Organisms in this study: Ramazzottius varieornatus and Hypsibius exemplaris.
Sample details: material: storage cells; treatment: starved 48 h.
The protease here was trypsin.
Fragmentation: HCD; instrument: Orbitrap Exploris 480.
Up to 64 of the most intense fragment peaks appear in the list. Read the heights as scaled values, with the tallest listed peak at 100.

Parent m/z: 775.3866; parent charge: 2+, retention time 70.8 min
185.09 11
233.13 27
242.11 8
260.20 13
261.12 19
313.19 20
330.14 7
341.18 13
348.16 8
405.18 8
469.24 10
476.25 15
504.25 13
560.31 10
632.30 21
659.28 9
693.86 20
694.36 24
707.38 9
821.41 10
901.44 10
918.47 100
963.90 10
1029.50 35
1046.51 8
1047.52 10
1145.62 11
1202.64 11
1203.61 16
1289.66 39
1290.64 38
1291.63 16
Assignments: 260.20 y2 | 560.31 y5 | 707.38 y6 | 821.41 y7 | 918.47 y8 | 1046.51 y9 | 1145.62 y10 | 1202.64 y11 | 1289.66 y12 | 693.86 y13++ | 261.12 b2 | 348.16 b3 | 405.18 b4 | 504.25 b5 | 632.30 b6 | 901.44 y8-NH3 | 1029.50 y9-NH3 | 330.14 b3-H2O | 233.13 a2 | 476.25 a5 | 185.09 int. PS | 242.11 int. PSG | 341.18 int. PSGV | 469.24 int. PSGVQ | 659.28 int. PNFGNE | 694.36 y13++ M+1 | 1047.52 y9 M+1
Top candidate: YPSGVQPNFGNELK - 0.99
PTMs: none; Organism: Ramazzottius varieornatus; Measured neutral mass: 1548.759 Da